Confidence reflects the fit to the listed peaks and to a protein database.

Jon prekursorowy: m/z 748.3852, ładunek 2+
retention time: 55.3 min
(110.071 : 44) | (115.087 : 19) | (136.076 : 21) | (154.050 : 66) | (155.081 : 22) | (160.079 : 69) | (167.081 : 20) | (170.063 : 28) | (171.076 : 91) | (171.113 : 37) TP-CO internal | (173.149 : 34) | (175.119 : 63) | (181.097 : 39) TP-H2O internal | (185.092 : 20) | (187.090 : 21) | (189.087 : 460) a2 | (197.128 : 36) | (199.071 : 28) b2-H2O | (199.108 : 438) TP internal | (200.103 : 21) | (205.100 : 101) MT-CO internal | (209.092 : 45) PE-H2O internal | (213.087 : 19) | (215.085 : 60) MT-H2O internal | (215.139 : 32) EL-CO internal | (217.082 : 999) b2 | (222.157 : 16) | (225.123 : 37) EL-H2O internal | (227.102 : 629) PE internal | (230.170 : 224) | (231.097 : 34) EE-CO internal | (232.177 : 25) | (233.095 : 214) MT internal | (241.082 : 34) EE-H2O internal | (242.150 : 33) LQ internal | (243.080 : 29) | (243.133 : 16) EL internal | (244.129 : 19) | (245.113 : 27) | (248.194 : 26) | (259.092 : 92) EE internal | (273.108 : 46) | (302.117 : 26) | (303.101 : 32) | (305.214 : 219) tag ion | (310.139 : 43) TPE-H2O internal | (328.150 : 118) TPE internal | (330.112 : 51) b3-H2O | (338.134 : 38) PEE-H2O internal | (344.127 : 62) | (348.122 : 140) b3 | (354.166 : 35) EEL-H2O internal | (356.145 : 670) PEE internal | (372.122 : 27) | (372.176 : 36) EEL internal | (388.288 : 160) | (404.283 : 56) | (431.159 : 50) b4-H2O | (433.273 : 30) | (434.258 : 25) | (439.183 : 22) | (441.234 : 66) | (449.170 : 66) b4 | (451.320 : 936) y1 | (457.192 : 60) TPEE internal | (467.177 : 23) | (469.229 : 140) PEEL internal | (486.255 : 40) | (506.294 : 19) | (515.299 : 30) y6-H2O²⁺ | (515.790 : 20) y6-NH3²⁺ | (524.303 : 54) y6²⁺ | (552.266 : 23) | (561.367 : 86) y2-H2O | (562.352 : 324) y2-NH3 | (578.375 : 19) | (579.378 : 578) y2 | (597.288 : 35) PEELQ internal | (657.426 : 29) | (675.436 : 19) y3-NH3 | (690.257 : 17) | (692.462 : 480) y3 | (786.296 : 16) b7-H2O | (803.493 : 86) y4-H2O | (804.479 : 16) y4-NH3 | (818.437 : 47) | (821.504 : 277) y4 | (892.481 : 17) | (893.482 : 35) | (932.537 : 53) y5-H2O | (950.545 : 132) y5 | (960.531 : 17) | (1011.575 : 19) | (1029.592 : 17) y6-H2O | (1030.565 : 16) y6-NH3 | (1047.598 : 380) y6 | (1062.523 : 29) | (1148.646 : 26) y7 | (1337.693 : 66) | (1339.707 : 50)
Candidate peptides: {"SEMTPEELQK[+304.2071]": "99%"}

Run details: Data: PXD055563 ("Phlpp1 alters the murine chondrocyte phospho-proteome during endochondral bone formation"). The sample was taken from Mus musculus. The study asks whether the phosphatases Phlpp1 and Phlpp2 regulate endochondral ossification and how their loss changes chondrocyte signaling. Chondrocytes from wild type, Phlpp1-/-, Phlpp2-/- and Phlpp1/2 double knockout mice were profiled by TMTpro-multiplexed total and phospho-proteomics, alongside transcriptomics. The sample: material: chondrocytes; extract: total protein (unenriched); fraction: 07. Digest: trypsin. Mass spectrometer used: Orbitrap Fusion Lumos.